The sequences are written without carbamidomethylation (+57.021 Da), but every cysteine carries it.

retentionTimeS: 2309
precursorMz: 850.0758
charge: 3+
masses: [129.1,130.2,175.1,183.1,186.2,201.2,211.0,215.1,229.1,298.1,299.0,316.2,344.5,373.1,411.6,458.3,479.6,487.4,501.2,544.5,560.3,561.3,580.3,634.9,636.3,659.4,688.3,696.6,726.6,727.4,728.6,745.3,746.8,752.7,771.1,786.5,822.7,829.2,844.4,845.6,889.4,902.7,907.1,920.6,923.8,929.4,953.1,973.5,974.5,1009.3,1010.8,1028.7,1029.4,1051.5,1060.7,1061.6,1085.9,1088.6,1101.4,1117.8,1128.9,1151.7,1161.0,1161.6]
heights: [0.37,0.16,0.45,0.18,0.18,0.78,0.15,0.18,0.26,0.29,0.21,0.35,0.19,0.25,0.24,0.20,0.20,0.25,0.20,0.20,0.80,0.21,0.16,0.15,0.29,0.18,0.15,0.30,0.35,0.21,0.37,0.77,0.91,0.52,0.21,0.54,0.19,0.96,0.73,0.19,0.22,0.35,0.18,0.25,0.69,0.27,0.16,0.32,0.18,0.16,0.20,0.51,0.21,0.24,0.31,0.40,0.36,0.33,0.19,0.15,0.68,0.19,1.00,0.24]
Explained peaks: 175.1 y1 +R; 560.3 y5; 688.3 y6 +K; 745.3 y7 +G; 844.4 y8 +V; 973.5 y9 +E; 487.4 y9 2+; 1088.6 y10 +D; 696.6 y13 2+ +GM[Oxidation]V; 1060.7 y19 2+; 1161.0 y21 2+ +SI; 229.1 b2 +EV; 316.2 b3 +S; 1051.5 y19-H2O 2+; 298.1 b3-H2O; 201.2 a2; 902.7 b16 2+ or y16 2+; 561.3 y5 isotope; 845.6 y8 isotope; 974.5 y9 isotope
Best hit: EVSISEVRQEGM[Oxidation]VDEVGKPCGAR (99%)
Mods: oxidation on M12; Monoisotopic mass: 2547.2057 Da; Precursor mass error: -0.1 ppm; Explained intensity: 39%; Cleavages seen: 11 of 22; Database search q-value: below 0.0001

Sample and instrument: Source species: Mycolicibacterium smegmatis. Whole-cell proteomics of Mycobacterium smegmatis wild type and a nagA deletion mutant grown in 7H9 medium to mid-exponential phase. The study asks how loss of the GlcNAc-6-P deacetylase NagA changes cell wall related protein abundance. Recorded for this sample: material: whole cells; medium: Middlebrook 7H9; time: mid-exponential phase (OD600 0.8); genotype: wild type. Proteins were subjected to digestion with trypsin. Recorded on Orbitrap Fusion. Fragments were measured at unit resolution, so match them within 0.5 m/z.